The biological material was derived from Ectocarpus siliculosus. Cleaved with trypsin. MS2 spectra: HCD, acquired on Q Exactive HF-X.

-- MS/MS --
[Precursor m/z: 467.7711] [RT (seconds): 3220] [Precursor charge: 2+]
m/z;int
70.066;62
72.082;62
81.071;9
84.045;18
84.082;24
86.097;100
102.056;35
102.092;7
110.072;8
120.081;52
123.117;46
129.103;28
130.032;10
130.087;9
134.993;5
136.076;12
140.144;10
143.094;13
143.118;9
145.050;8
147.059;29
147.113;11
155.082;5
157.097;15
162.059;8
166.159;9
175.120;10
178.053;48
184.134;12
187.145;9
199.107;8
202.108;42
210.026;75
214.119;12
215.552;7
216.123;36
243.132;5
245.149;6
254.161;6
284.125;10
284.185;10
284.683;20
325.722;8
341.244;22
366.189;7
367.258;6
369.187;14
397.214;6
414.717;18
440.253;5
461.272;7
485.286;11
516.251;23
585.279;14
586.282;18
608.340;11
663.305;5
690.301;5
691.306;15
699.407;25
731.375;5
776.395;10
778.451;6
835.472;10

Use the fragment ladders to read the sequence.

The precursor at m/z 467.7711, charge 2+, has a neutral mass of 933.528 Da.

y ions, from the C-terminus, starting at water plus a proton (19.018):
y1 147.113: +128.095 = K
y? 461.272: +314.159 = a mass that would fit K + W
y? 608.340: +147.068 = F
y? 778.451: +170.111 = a mass that would fit A + V, or G + L/I
y? 835.472: +57.021 = G
Subtract the last y ion from the whole peptide (MH+): 99.06 = V

From the N-terminus, the b series, with one proton (1.007) as its origin:
b? 157.097: +156.090 = a mass that would fit R, or G + V
b? 214.119: +57.022 = G

Joining the ladders at b 214.119 and y 608.340: 113.08 = L/I

So far the sequence reads VGGLF[314.159 Da]K, with masses in place of the unread parts. Leu and Ile weigh the same, so both are written L.

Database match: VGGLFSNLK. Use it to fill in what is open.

314.159 = SNL (calculated 314.159)
Its calculated mass is 933.528 Da, and the precursor gives 933.528.

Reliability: 0.99
Fragment ions:
m/z 147.113: y(1)
m/z 461.272: y(4)
m/z 608.340: y(5)
m/z 778.451: y(7)
m/z 835.472: y(8)
m/z 157.097: b(2)
m/z 214.119: b(3)
m/z 130.087: y(1)-NH3
m/z 129.103: a(2)
m/z 72.082: immonium V
m/z 84.082: immonium K-NH3
m/z 86.097: immonium L/I
m/z 120.081: immonium F